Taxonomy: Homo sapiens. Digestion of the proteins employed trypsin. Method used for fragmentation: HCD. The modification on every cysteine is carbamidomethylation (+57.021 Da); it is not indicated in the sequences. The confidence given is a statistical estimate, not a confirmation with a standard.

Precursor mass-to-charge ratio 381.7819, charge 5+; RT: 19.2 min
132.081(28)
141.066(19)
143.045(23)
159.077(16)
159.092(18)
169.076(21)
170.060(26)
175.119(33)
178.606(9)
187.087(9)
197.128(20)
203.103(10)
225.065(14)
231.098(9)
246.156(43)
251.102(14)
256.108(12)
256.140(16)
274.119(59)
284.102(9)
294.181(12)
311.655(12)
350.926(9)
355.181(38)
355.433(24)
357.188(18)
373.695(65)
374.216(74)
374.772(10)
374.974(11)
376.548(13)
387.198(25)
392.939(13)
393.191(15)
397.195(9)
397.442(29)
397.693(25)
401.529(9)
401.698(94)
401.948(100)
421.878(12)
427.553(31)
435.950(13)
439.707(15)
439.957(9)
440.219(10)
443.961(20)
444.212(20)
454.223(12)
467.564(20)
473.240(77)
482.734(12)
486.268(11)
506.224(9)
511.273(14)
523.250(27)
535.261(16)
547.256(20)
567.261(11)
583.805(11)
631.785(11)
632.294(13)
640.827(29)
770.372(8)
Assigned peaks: 473.240 [y11^3+], 374.216 [y3], 274.119 [a2], 246.156 [y2], 175.119 [y1], 427.553 [y10^3+], 640.827 [y10^2+], 159.092 [imm. W], 357.188 [y3-NH3], 256.140 [y4^2+], 535.261 [y13^3+], 511.273 [y4], 311.655 [y5-H2O^2+], 583.805 [y9^2+], 284.102 [b2-H2O]
Ranked matches:
- DWGEHNQRLEEHQAR [confident]
Formula: C79H117N29O27 | Calculated monoisotopic mass: 1903.8674 Da | Precursor mass error: +3.0 ppm | Protein match: Scaffold attachment factor B2 (SAFB2, Q14151) | Order not shown by the fragments: D1-W2, G3-E4, Q7-E11